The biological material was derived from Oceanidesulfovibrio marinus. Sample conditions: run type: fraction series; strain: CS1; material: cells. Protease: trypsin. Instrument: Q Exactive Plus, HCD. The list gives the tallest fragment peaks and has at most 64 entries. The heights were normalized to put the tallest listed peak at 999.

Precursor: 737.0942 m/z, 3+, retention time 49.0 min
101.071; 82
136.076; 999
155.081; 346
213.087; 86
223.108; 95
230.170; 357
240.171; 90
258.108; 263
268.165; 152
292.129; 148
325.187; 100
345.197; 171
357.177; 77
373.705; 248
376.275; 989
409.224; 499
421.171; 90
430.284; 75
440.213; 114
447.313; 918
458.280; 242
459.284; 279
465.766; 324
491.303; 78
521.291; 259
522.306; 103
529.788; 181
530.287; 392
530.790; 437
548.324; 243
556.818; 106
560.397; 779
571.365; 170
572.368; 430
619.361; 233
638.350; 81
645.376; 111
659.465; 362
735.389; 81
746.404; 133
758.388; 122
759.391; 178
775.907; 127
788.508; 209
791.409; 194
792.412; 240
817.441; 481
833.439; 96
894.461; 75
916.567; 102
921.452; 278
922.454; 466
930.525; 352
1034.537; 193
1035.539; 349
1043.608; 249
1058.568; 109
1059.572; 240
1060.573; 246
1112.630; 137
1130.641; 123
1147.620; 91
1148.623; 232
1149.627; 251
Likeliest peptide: [TMT6plex]-QYPQAILSYQEVIAK[TMT6plex] (firm, 99%)
Calculated mass: 2208.2560 Da
Share of listed intensity explained: 44%
Protein: Tol-pal system protein YbgF (ygbF, A0A6P1ZIG2)
Neutral mass: 2208.261 Da
Order not fixed by the main ion series: Q1-Y2, P3-Q4
Fragment ions:
101.071; 82 (imm(Q))
136.076; 999 (imm(Y))
155.081; 346 (unassigned)
213.087; 86 (unassigned)
223.108; 95 (unassigned)
230.170; 357 (tag ion)
240.171; 90 (unassigned)
258.108; 263 (unassigned)
268.165; 152 (unassigned)
292.129; 148 (unassigned)
325.187; 100 (unassigned)
345.197; 171 (unassigned)
357.177; 77 (internal QEV)
373.705; 248 (unassigned)
376.275; 989 (y1+)
409.224; 499 (unassigned)
421.171; 90 (internal YQE)
430.284; 75 (y2-NH3+)
440.213; 114 (unassigned)
447.313; 918 (y2+)
458.280; 242 (unassigned)
459.284; 279 (unassigned)
465.766; 324 (unassigned)
491.303; 78 (unassigned)
521.291; 259 (b2+)
522.306; 103 (unassigned)
529.788; 181 (unassigned)
530.287; 392 (unassigned)
530.790; 437 (unassigned)
548.324; 243 (unassigned)
556.818; 106 (unassigned)
560.397; 779 (y3+)
571.365; 170 (unassigned)
572.368; 430 (unassigned)
619.361; 233 (unassigned)
638.350; 81 (unassigned)
645.376; 111 (unassigned)
659.465; 362 (y4+)
735.389; 81 (unassigned)
746.404; 133 (b4+)
758.388; 122 (unassigned)
759.391; 178 (unassigned)
775.907; 127 (unassigned)
788.508; 209 (y5+)
791.409; 194 (unassigned)
792.412; 240 (unassigned)
817.441; 481 (b5+)
833.439; 96 (unassigned)
894.461; 75 (unassigned)
916.567; 102 (y6+)
921.452; 278 (unassigned)
922.454; 466 (unassigned)
930.525; 352 (b6+)
1034.537; 193 (unassigned)
1035.539; 349 (unassigned)
1043.608; 249 (b7+)
1058.568; 109 (unassigned)
1059.572; 240 (unassigned)
1060.573; 246 (unassigned)
1112.630; 137 (b8-H2O+)
1130.641; 123 (b8+)
1147.620; 91 (unassigned)
1148.623; 232 (unassigned)
1149.627; 251 (y8-NH3+)